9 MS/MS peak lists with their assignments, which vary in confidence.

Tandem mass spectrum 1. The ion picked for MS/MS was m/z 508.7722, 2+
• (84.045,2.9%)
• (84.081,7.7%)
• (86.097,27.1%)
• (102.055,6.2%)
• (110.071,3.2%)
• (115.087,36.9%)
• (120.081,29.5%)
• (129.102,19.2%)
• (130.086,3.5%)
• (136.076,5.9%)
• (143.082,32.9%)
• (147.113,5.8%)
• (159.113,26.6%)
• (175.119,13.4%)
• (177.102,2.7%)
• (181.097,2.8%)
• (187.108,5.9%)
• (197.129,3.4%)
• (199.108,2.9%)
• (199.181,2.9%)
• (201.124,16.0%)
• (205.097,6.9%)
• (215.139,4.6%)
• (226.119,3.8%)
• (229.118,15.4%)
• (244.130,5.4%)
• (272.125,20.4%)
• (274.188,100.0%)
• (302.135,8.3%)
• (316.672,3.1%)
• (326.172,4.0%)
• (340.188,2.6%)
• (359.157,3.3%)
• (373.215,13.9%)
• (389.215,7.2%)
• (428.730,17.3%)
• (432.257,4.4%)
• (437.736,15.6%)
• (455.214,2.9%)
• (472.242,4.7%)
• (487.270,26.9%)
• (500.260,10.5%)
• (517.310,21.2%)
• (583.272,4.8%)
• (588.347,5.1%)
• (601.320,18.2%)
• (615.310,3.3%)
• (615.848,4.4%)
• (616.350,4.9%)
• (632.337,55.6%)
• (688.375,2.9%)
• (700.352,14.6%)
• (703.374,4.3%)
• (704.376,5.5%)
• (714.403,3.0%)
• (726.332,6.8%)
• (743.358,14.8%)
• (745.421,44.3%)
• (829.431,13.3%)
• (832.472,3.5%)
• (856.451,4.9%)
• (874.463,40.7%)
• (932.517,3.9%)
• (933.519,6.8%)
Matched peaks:
y1 +R	175.119
y2 +V	274.188
y3 +D	389.215
y4 +K	517.310
y5 +D	632.337
y5^2	316.672
y6 +I	745.421
y6^2	373.215
y7 +E	874.463
y7^2	437.736
y5-17	615.310
y7-18	856.451
y7-18^2	428.730
ID-28 internal	201.124
ID internal	229.118
DK internal	244.130
DKD internal	359.157
IDKD internal	472.242
imm. E-18	84.045
imm. K-17	84.081
imm. L/I	86.097
imm. E	102.055
Leading candidate: [Acetyl]-VEIDKDVR selected as M+1
How sure: 90%

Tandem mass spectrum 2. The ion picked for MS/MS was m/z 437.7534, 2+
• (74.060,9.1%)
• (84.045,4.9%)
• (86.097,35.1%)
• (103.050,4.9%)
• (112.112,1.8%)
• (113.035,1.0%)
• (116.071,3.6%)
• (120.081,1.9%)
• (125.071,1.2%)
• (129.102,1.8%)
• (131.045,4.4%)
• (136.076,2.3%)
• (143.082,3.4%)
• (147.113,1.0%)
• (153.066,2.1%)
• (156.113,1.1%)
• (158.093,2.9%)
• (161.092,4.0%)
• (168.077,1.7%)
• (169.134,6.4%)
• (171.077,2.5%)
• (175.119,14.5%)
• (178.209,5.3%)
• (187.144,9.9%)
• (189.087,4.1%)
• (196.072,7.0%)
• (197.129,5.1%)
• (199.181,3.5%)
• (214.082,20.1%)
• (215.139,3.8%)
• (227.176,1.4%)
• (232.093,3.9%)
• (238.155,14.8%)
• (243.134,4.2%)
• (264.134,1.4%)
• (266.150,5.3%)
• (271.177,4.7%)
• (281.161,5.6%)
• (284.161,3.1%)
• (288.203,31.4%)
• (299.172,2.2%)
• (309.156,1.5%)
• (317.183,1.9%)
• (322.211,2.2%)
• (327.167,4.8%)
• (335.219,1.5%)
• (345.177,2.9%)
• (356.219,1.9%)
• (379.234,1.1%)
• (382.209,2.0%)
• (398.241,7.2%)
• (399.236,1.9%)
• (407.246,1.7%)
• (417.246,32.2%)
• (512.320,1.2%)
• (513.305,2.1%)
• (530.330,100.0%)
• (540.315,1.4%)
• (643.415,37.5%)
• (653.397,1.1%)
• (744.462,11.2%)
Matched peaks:
y1 +R	175.119
y2 +L	288.203
y3 +E	417.246
y4 +L	530.330
y5 +I	643.415
y5^2	322.211
y6 +T	744.462
y1-17	158.093
y2-17	271.177
y3-18	399.236
y4-18	512.320
y4-17	513.305
TI-28 internal	187.144
TI-18 internal	197.129
IL-28 internal	199.181
TI internal	215.139
IL internal	227.176
LE internal	243.134
ILE internal	356.219
imm. T	74.060
imm. E-18	84.045
imm. L/I	86.097
Leading candidate: [Acetyl]-STILELR selected as M+1
How sure: 90%

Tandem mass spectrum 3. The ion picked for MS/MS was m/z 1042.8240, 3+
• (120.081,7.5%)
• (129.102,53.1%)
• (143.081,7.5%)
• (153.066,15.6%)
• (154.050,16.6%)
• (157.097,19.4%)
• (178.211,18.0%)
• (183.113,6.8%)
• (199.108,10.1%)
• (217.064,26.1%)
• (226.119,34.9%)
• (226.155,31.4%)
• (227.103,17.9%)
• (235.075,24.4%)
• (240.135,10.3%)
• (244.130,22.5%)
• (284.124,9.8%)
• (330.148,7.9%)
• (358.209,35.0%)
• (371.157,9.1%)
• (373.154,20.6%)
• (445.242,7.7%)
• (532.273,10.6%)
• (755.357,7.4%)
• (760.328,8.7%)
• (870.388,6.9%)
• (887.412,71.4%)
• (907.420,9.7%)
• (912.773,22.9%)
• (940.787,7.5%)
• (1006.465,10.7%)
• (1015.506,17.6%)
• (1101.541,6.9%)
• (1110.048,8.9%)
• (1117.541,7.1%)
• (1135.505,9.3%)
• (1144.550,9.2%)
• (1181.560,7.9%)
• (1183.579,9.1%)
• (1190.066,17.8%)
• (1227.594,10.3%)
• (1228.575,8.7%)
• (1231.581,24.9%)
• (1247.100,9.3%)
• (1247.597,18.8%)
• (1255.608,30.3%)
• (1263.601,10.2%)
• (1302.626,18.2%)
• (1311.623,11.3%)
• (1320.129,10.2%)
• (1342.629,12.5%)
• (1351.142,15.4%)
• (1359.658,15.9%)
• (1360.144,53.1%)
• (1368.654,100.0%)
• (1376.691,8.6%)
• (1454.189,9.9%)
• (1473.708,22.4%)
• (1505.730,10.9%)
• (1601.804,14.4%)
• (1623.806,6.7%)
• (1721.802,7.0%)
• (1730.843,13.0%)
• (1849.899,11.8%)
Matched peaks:
y3 +PKN	358.209
y4 +S	445.242
y5 +S	532.273
y8 +PEE	887.412
y9 +K	1015.506
y10 +E	1144.550
y11 +S	1231.581
y13 +IE	1473.708
y14 +K	1601.804
y15 +E	1730.843
y19^2	1110.048
y20^2 +F	1183.579
y22^2 +GS	1255.608
y23^2 +E	1320.129
y24^2 +P	1368.654
y24^3	912.773
y2-17	244.130
y8-17	870.388
y19-17^2	1101.541
y22-17^2	1247.100
y23-17^2	1311.623
y24-18^2	1359.658
y24-17^2	1360.144
PE-28 internal	199.108
SM[Oxidation]-18 internal	217.064
KP internal	226.155
PE internal	227.103
SM[Oxidation] internal	235.075
PEG internal	284.124
PEGS internal	371.157
imm. F	120.081
y22-17^2 iso1	1247.597
Leading candidate: [Acetyl]-ISM[Oxidation]PEGSFQNFVEKIESEKPEESSPKN selected as M+1
How sure: 99%

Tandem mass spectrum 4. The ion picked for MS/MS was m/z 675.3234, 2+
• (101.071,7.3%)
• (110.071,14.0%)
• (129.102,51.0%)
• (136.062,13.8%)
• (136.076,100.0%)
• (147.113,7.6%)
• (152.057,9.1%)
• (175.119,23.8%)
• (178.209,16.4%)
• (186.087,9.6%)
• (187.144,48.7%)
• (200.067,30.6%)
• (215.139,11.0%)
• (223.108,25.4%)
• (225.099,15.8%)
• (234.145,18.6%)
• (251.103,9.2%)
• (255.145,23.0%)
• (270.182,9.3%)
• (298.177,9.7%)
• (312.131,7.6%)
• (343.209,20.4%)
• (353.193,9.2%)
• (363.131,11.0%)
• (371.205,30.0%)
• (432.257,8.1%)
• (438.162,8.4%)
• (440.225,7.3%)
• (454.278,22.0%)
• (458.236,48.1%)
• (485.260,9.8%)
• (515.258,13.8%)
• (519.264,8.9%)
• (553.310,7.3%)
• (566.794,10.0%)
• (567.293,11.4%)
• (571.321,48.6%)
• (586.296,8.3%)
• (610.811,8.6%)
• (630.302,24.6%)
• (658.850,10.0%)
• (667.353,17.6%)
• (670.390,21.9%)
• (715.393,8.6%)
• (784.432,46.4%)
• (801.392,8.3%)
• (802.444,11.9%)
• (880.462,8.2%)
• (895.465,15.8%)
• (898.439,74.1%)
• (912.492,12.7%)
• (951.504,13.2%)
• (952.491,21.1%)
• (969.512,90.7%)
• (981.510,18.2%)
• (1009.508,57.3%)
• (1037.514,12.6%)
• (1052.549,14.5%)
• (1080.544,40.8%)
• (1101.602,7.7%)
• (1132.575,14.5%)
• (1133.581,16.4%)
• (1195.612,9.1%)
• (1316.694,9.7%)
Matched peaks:
y1 +K	147.113
y2 +S	234.145
y3 +H	371.205
y4 +S	458.236
y5 +L	571.321
y6 +V	670.390
y7 +N	784.432
y8 +Q	912.492
y9 +G	969.512
y9^2	485.260
y10 +Y	1132.575
y10^2	566.794
y1-18	129.102
y3-18	353.193
y4-18	440.225
y5-18	553.310
y8-17	895.465
y9-18	951.504
y9-17	952.491
GQ internal	186.087
SY-28 internal	223.108
SH internal	225.099
SY internal	251.103
SHS internal	312.131
imm. Q	101.071
imm. H	110.071
imm. Y	136.076
y10^2 iso1	567.293
y10 iso1	1133.581
Leading candidate: [Acetyl]-SSYGQNVLSHSK selected as M+1
How sure: 90%

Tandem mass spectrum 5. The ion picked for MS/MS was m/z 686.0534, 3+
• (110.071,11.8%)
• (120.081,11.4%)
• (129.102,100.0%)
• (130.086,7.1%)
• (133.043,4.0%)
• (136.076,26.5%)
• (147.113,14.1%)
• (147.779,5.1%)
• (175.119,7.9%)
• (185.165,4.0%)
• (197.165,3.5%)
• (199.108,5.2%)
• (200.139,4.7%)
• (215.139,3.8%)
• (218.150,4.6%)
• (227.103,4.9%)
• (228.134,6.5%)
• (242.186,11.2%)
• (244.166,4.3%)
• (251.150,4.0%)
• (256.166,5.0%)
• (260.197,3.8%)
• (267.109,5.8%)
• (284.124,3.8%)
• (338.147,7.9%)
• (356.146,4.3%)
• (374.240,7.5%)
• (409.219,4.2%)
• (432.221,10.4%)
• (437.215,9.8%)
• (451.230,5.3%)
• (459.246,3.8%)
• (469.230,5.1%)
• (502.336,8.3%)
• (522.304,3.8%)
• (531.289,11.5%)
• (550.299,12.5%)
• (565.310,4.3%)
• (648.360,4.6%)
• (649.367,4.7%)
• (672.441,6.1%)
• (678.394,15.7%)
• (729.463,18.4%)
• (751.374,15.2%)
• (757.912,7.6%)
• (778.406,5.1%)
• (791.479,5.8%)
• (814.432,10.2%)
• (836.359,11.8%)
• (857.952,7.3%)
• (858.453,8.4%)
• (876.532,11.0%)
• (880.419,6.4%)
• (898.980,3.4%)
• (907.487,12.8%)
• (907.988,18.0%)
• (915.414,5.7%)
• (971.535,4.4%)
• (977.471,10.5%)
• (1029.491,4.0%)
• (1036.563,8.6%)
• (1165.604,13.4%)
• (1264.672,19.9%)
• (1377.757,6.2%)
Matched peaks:
y1 +K	147.113
y2 +I	260.197
y3 +N	374.240
y4 +K	502.336
y6 +GI	672.441
y7 +G	729.463
y8 +F	876.532
y9 +C[Carbamidomethyl]	1036.563
y10 +E	1165.604
y11 +V	1264.672
y12 +I	1377.757
y13^2 +H	757.912
y15^2 +AE	857.952
y16^2 +V	907.487
y17^2 +K	971.535
b2 +IK	242.186
b6	678.394
b7 +I	791.479
y1-18	129.102
y1-17	130.086
y16-17^2	898.980
GGI internal	228.134
AEH internal	338.147
VAEH internal	437.215
AEHI internal	451.230
imm. H	110.071
imm. F	120.081
imm. C(cam)	133.043
y15^2 iso1	858.453
y16^2 iso1	907.988
Leading candidate: IKVAEHIVEC[Carbamidomethyl]FGGIKNIK selected as M+1
How sure: 99%

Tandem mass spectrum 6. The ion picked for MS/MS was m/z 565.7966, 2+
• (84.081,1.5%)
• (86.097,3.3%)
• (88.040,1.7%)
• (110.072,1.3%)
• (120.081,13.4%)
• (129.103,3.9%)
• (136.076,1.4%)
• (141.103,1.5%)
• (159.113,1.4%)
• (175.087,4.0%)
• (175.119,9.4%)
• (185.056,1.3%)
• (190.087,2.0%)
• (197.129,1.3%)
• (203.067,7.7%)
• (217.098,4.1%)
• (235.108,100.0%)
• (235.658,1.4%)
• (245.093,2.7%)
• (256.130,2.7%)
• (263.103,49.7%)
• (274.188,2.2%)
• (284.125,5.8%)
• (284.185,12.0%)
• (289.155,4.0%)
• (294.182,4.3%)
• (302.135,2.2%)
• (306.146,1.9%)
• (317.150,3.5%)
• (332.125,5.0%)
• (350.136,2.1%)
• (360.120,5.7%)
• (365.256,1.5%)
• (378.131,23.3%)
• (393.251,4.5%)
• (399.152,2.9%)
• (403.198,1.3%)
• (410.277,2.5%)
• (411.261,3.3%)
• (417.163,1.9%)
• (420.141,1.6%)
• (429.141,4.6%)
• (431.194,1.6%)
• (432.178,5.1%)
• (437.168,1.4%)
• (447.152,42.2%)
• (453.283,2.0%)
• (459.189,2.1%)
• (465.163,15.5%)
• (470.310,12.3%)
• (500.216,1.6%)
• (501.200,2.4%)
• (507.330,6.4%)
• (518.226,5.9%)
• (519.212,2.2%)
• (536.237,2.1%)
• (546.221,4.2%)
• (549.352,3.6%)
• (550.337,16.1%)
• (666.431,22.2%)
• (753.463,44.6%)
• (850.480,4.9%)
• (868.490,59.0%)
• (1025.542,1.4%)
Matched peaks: none
Leading candidate: no peptide assigned

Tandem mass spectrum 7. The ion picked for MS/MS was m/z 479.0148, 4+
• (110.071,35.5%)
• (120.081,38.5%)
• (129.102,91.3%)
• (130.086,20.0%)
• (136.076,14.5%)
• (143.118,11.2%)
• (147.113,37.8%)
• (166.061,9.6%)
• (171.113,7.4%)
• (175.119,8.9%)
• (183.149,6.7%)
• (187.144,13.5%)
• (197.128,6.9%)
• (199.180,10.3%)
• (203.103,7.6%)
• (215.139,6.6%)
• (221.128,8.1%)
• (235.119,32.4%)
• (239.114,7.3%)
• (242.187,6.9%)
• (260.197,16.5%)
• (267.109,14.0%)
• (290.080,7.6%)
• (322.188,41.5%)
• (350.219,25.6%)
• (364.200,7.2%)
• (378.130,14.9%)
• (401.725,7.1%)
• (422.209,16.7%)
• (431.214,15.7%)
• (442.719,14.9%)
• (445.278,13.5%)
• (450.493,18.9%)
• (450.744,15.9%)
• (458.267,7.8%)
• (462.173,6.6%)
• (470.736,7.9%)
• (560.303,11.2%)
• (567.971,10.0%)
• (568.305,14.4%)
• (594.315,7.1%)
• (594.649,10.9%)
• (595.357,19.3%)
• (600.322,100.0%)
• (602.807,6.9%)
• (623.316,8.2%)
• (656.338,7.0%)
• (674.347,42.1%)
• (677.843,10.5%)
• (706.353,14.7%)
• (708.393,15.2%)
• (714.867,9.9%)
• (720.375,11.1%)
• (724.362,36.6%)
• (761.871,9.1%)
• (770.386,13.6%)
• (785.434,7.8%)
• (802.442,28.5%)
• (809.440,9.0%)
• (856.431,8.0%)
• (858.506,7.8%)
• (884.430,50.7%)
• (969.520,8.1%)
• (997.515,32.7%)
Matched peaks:
y1 +K	147.113
y2 +I	260.197
y4 +GQ	445.278
y5 +D	560.303
y6 +N	674.347
y7 +K	802.442
y7^2	401.725
y8^2 +I	458.267
y10^2 +C[Carbamidomethyl]E	602.807
y14^3	567.971
y15^3 +P	600.322
y15^4	450.493
b5	595.357
b8 +IC[Carbamidomethyl]E	997.515
y1-18	129.102
y1-17	130.086
y2-18	242.187
y6-18	656.338
a2	183.149
a8	969.520
y15^4 iso1	450.744
y14^3 iso1	568.305
Leading candidate: LPDRLIC[Carbamidomethyl]EIKNDGQIK selected as M+1
How sure: 99%

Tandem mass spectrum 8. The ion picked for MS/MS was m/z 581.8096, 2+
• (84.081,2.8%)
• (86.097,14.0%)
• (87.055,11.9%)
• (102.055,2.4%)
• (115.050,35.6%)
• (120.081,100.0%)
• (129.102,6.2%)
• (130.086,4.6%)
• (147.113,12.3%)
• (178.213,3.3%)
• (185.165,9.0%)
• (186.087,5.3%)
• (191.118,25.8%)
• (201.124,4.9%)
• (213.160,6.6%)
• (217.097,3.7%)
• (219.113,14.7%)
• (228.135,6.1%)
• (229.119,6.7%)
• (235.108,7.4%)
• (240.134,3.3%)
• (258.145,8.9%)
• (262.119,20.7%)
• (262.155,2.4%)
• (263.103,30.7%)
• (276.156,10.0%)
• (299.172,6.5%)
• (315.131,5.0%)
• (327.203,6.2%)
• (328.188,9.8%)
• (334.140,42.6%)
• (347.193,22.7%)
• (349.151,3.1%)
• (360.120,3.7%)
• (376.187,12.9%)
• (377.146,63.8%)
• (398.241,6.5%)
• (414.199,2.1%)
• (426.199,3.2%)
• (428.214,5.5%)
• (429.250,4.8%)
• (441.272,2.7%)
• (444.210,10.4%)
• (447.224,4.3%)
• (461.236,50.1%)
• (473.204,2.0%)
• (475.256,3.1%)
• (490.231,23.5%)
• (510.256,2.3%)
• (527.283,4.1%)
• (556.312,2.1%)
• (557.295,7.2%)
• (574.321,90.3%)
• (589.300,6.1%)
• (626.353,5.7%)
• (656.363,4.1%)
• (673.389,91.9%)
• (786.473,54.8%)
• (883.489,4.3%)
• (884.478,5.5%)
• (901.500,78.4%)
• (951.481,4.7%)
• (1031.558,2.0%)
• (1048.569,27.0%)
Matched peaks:
y1 +K	147.113
y2 +E	276.156
y3 +A	347.193
y4 +N	461.236
y5 +L	574.321
y6 +V	673.389
y7 +L	786.473
y8 +D	901.500
y9 +F	1048.569
y1-18	129.102
y1-17	130.086
y2-18	258.145
y4-17	444.210
y5-18	556.312
y5-17	557.295
y6-17	656.363
y8-18	883.489
y8-17	884.478
LV-28 internal	185.165
NA internal	186.087
DL-28 internal	201.124
LV internal	213.160
LN internal	228.135
DL internal	229.119
FD-28 internal	235.108
FD internal	263.103
LNA internal	299.172
NAE internal	315.131
VLN internal	327.203
DLV internal	328.188
FDL internal	376.187
VLNA internal	398.241
LNAE internal	428.214
DLVL internal	441.272
FDLV internal	475.256
imm. K-17	84.081
imm. L/I	86.097
imm. N	87.055
imm. E	102.055
imm. F	120.081
Leading candidate: [Acetyl]-AFDLVLNAEK selected as M+1
How sure: 90%

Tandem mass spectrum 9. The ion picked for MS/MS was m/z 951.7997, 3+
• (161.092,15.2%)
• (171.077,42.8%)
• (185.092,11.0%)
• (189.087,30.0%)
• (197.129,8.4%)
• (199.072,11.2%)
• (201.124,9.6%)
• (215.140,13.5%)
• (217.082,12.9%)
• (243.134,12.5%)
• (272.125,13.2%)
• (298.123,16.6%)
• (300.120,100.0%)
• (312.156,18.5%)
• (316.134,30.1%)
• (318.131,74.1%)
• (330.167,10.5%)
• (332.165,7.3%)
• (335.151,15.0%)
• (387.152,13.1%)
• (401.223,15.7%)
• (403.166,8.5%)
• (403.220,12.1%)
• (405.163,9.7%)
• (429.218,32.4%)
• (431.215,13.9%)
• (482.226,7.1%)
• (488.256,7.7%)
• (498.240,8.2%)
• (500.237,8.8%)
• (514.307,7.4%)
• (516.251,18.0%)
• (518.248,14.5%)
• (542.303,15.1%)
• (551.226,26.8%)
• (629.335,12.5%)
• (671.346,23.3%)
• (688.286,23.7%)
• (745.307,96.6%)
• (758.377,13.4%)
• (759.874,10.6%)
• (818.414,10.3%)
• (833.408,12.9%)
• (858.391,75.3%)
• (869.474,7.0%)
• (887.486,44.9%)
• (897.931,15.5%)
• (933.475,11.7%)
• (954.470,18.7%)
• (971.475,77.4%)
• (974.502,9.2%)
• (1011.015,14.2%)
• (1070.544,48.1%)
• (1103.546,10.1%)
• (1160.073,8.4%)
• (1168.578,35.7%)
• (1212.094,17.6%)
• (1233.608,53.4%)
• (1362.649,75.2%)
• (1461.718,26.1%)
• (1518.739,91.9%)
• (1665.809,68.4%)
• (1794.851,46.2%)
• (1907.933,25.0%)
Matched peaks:
y2 +C[Carbamidomethyl]R	335.151
y4 +SE	551.226
y5 +H	688.286
y6 +G	745.307
y7 +L	858.391
y8 +I	971.475
y9 +V	1070.544
y10 +Y	1233.608
y11 +E	1362.649
y12 +V	1461.718
y13 +G	1518.739
y13^2	759.874
y14 +F	1665.809
y14^2	833.408
y15 +E	1794.851
y15^2	897.931
y16 +L	1907.933
y16^2	954.470
y17^2 +L	1011.015
y20^2 +PSM	1168.578
y21^2 +S	1212.094
b2 +TS	189.087
b3 +E	318.131
b4 +I	431.215
b5 +S	518.248
y20-17^2	1160.073
b2-18	171.077
b3-18	300.120
b5-18	500.237
a2	161.092
a4	403.220
SP internal	185.092
SE-18 internal	199.072
IS internal	201.124
EI-28 internal	215.140
SE internal	217.082
EI internal	243.134
SPS internal	272.125
PSM-18 internal	298.123
SEI-18 internal	312.156
PSM internal	316.134
SEI internal	330.167
SML internal	332.165
SPSM internal	403.166
PSML internal	429.218
PSMLL internal	542.303
PSMLLE internal	671.346
Leading candidate: TSEISPSMLLEFGVEYVILGHSEC[Carbamidomethyl]R
How sure: 99%

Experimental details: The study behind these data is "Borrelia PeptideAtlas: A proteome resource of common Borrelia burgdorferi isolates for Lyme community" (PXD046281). Species: Borreliella burgdorferi. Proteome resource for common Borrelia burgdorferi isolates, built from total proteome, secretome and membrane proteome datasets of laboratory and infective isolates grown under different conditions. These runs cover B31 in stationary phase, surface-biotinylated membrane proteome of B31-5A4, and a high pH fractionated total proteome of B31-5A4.